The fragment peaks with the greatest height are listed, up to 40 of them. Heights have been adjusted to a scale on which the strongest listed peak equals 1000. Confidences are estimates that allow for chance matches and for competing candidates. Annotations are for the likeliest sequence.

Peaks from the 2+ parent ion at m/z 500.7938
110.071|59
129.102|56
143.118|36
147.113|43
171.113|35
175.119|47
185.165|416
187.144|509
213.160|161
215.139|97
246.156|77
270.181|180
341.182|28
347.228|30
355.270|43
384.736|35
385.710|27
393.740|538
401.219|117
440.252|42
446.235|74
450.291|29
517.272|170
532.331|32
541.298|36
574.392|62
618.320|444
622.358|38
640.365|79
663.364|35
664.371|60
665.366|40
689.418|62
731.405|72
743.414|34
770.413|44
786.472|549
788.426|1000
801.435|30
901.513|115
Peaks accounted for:
| m/z | ion |
|---|---|
| 143.118 | LG-CO internal |
| 171.113 | LG internal |
| 175.119 | y1 |
| 185.165 | a2 |
| 187.144 | LT-CO internal |
| 213.160 | b2 |
| 215.139 | LT internal |
| 246.156 | y2 |
| 270.181 | b3 |
| 385.710 | y8-H2O++ |
| 446.235 | y4 |
| 517.272 | y5 |
| 618.320 | y6 |
| 731.405 | y7 |
| 770.413 | y8-H2O |
| 788.426 | y8 |
| 901.513 | y9 |
Possible identities:
1) VLGLTAAEAR (confidence 99%)
Theoretical neutral mass: 999.5713 Da | Mass error: +1.8 ppm | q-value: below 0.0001 | Source protein: Sel1 domain protein repeat-containing protein (Amuc_1976, B2UNS3) | Measured neutral mass: 999.573 Da

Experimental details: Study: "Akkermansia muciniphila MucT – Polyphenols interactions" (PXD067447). Sample origin: Akkermansia muciniphila ATCC BAA-835. The sample: strain: MucT (ATCC BAA-835); material: cells; medium: basal medium; treatment: vehicle control; time: 21 h. The peptides come from proteins digested with trypsin. These are HCD spectra acquired on Orbitrap Exploris 480.